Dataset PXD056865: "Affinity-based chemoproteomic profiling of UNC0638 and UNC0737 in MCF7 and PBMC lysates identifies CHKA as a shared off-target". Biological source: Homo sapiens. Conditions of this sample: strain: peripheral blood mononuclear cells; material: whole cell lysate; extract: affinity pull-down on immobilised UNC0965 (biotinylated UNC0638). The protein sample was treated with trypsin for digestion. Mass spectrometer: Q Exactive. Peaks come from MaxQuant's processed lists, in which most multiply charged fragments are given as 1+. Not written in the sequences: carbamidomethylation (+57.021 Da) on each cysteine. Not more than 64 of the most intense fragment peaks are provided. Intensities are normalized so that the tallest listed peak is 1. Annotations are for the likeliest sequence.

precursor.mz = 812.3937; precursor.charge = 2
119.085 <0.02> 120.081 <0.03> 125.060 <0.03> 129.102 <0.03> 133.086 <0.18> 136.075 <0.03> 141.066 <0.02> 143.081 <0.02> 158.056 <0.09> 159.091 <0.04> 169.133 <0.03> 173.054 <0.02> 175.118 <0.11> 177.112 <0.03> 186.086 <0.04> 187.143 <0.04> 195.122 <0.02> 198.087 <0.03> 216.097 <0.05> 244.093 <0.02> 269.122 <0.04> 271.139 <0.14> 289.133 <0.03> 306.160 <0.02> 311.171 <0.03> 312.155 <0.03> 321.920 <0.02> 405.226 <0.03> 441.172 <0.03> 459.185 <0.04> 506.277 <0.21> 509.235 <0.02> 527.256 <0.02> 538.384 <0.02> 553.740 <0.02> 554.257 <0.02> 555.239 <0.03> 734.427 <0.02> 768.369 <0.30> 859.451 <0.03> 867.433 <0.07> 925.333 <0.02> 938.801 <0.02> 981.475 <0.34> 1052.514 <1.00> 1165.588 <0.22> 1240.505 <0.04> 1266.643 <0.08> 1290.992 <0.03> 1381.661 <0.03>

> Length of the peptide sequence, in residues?
15 residues in total.

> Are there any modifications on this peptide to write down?
Negative.

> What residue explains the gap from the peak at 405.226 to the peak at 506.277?
Gap 101.051: threonine (T), residue mass 101.048.

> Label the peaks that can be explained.
120.08,Imm-F
173.05,b2
175.12,y1
186.09,AN internal
216.10,a3
244.09,b3
289.13,y2-NH3
306.16,y2
405.23,y3
441.17,b5-H2O
459.19,b5
506.28,y4
554.26,b6-H2O
555.24,b6-NH3
768.37,y6
867.43,y7
981.48,y8
1052.51,y9
1165.59,y10
1266.64,y11

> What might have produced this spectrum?
GDANTIANVFDTVMR
ID confidence: 99%

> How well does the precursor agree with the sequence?
Expected m/z 812.3934; deviation +0.4 ppm.

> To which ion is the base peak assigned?
The peak at m/z 1052.514 is the ion y9, which here means the last 9 residues (ANVFDTVMR), charge 1+.